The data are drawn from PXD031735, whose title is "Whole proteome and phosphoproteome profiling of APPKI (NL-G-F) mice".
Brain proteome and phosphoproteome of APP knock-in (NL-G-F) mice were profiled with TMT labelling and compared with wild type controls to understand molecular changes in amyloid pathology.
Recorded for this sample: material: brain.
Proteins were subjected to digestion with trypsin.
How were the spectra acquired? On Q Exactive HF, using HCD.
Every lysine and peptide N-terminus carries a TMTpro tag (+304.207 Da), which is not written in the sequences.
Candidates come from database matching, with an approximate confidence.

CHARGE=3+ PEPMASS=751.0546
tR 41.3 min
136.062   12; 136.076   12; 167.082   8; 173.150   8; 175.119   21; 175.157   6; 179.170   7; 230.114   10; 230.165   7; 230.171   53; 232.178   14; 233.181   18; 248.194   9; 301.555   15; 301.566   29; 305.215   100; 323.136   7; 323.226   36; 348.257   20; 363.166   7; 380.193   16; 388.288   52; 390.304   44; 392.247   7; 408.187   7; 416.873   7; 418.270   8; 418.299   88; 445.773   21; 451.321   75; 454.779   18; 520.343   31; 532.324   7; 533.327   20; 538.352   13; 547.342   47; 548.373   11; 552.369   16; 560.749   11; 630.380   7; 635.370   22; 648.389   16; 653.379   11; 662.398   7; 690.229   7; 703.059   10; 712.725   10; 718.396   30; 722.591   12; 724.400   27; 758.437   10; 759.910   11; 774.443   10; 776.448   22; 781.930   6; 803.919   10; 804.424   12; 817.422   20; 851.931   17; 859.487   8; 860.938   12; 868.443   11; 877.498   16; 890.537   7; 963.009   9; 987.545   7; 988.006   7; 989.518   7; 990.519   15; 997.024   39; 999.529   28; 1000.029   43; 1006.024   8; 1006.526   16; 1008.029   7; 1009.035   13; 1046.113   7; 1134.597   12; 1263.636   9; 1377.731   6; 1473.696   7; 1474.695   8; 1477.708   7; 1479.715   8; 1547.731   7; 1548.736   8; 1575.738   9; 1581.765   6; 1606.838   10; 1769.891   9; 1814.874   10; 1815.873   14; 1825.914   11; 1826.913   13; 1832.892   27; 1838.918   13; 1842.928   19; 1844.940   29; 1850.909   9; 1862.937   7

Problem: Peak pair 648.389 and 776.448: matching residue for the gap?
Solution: Difference 128.059, in line with glutamine (Q) (residue mass 128.059).

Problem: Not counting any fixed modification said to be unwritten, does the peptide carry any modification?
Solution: Yep: phosphorylation on S12.

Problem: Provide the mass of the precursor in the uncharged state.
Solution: 2250.142 Da, the result of (m/z minus 1.00728) times 3.

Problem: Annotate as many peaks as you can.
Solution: 451.321 [y1]; 418.299 [b1]; 547.342 [b2]; 648.389 [b3]; 776.448 [b4]; 877.498 [b5]; 1134.597 [b7]; 1263.636 [b8]; 759.910 [b10(2+)]; 817.422 [b11(2+)]; 520.343 [y2-H3PO4]; 635.370 [y3-H3PO4]; 890.537 [y5-H3PO4]; 445.773 [y5-H3PO4(2+)]; 1377.731 [y9-H3PO4]; 1606.838 [y11-H3PO4]; 803.919 [y11-H3PO4(2+)]; 868.443 [y12-H3PO4(2+)]; 630.380 [b3-H2O]; 758.437 [b4-H2O]; 859.487 [b5-H2O]; 987.545 [b6-H2O]; 851.931 [b12-H3PO4(2+)]; 390.304 [a1]; 718.396 [p-H3PO4(3+)]; 305.215 [tag ion]; 804.424 [y11-H3PO4(2+) M+1]

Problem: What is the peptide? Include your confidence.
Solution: IETQTQEEVRDS[Phospho]K
Match confidence: 0.99

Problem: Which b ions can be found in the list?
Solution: b1, b2, b3, b4, b5, b7, b8, b10 and b11.

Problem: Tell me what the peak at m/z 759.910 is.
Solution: The m/z 759.910 peak is b10(2+), meaning the first 10 residues (IETQTQEEVR), charge 2+.

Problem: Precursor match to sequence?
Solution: With a calculated m/z of 751.0536, the error comes to +1.3 ppm.